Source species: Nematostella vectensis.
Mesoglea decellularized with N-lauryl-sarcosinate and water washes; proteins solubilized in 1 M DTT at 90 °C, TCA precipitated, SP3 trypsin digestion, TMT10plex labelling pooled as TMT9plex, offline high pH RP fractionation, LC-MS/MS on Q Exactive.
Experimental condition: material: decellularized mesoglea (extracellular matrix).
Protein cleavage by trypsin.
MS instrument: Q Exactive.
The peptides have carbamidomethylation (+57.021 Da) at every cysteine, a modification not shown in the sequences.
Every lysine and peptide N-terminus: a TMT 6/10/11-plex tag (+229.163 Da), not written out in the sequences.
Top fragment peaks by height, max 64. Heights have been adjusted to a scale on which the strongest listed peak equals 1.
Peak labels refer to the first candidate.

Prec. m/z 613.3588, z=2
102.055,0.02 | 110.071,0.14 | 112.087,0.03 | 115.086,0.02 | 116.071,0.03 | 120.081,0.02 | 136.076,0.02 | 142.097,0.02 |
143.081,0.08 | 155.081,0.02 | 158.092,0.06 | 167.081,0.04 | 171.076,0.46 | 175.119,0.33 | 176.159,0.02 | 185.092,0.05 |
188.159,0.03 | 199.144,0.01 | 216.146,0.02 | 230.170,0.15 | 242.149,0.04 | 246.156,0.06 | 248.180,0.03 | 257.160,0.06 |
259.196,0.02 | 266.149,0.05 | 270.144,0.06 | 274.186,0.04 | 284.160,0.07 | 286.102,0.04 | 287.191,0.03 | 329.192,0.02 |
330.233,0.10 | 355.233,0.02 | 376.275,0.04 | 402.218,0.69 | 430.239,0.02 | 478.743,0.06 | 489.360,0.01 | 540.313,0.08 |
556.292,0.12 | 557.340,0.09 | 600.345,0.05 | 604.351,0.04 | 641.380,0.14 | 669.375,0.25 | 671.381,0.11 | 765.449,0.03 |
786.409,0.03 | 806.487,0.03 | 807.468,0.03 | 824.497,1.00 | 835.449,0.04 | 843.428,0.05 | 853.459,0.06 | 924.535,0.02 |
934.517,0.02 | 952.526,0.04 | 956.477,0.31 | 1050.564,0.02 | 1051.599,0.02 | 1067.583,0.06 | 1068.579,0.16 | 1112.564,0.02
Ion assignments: 824.50 y8 | 402.22 b2 | 175.12 y1 | 669.38 b5 | 230.17 intact tag | 641.38 a5 | 556.29 b4 | 557.34 y5 | 540.31 y5-NH3 | 284.16 internal PSV | 853.46 b7 | 158.09 y1-NH3 | 257.16 y2-NH3 | 185.09 internal PS | 266.15 internal PSV-H2O | 952.53 b8 | 167.08 internal PS-H2O | 604.35 parent-H2O^2+ | 835.45 b7-H2O | 274.19 y2 | 287.19 b1 | 807.47 y8-NH3 | 806.49 y8-H2O | 112.09 R-NH3 immonium | 924.54 a8 | 1051.60 b9 | 155.08 internal PG | 259.20 a1 | 934.52 b8-H2O | 199.14 internal VV
Plausible peptides:
* GDPGIPSVVR (confidence 99%)
PTMs: only the fixed ones
Explained intensity: 62%
Bond coverage: 7 of 9
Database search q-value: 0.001
From protein: Collagen IV NC1 domain-containing protein (NEMVEDRAFT_v1g221793, A7T3G2)
Species: Nematostella vectensis